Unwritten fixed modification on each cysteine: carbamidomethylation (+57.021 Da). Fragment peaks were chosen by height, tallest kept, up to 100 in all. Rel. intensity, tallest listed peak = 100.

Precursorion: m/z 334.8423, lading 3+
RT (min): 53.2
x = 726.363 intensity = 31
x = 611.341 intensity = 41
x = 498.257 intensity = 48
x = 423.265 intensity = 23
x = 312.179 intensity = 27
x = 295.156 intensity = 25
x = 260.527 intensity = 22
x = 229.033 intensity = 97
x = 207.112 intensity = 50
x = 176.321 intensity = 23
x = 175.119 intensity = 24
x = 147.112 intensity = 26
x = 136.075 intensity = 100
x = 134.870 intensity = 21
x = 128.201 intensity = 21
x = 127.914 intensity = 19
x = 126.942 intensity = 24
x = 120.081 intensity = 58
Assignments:
136.075  imm(Y)
175.119  y1
312.179  y2
498.257  y3
611.341  y4
726.363  y5
First choice: IYDIWHR, 99%
Chemical formula: C48H67N13O11
Monoisotopic mass: 1001.5083 Da
Error: -3.2 ppm
Share of listed intensity explained: 40%
Stretches of unproven order: I1-Y2

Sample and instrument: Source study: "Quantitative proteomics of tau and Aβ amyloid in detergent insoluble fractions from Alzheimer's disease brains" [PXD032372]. In terms of species, the sample is from Homo sapiens. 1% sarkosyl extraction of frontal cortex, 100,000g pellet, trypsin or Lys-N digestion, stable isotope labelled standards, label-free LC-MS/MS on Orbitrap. Experimental condition: material: frontal cortex; clinical group: Alzheimer's disease. Cleaved with trypsin. Instrument used: Orbitrap Eclipse. Fragmentation used: HCD.